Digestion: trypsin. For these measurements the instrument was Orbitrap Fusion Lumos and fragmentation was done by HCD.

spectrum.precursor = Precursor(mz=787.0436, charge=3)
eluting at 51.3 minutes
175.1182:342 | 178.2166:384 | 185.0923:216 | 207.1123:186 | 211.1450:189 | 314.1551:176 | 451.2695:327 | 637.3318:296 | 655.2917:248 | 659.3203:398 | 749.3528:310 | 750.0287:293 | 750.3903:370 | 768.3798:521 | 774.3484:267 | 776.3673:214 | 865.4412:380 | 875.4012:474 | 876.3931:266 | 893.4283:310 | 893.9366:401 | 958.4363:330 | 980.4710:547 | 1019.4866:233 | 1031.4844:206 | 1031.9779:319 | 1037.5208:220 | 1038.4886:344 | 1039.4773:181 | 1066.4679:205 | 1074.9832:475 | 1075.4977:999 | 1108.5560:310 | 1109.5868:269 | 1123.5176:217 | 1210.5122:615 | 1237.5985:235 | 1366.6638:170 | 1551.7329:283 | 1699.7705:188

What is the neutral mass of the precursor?
It is 2358.109 Da, since (m/z − 1.00728) × 3 gives that value.

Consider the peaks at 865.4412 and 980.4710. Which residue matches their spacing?
The interval measures 115.0298 and matches aspartate (D), residue mass 115.0269.

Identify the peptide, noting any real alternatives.
IPSFESFGEQEKDDLADIYR
ID confidence: 99%

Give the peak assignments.
175.12  y1
211.15  b2
451.27  y3
637.33  y5
749.35  y19+++
776.37  y13++
865.44  y7
893.43  y15++
893.94  y15++ iso1
980.47  y8
1031.48  y17++
1031.98  y17++ iso1
1066.47  y18-NH3++
1074.98  y18++
1108.56  y9
1123.52  y19++
1237.60  y10
1551.73  y13